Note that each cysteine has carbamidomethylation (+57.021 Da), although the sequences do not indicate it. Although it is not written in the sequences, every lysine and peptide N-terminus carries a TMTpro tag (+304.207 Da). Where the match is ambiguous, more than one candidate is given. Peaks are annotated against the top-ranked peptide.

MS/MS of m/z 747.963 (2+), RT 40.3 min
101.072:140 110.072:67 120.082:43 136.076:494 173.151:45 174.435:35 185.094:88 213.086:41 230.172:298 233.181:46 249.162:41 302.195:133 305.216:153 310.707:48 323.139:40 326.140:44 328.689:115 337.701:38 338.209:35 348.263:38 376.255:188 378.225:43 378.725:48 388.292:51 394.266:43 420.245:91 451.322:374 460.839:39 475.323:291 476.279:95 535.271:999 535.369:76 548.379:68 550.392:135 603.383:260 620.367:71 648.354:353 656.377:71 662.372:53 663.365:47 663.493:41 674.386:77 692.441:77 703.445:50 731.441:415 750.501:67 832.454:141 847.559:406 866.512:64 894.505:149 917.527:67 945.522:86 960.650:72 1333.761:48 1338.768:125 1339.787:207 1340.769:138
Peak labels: cleaved tag at 305.216, b(1) at 420.245, y(1) at 451.322, b(2) at 535.271, y(2) at 550.392, a(3) at 620.367, b(3) at 648.354, y(4) at 750.501, b(5) at 832.454, y(5) at 847.559, a(6) at 917.527, b(6) at 945.522, y(6) at 960.650
Putative peptide: DDIPSLVK [probable]
Source protein: Hydroxyacid-oxoacid transhydrogenase, mitochondrial (Adhfe1, Q8R0N6)
Location: 426-433
Protein's organism: Mus musculus
Order not fixed by the main ion series: none

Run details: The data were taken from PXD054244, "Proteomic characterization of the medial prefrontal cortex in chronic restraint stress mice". The specimen is from Mus musculus. Sample conditions: material: medial prefrontal cortex. The proteins were cleaved with trypsin. Instrument = Orbitrap Fusion Lumos.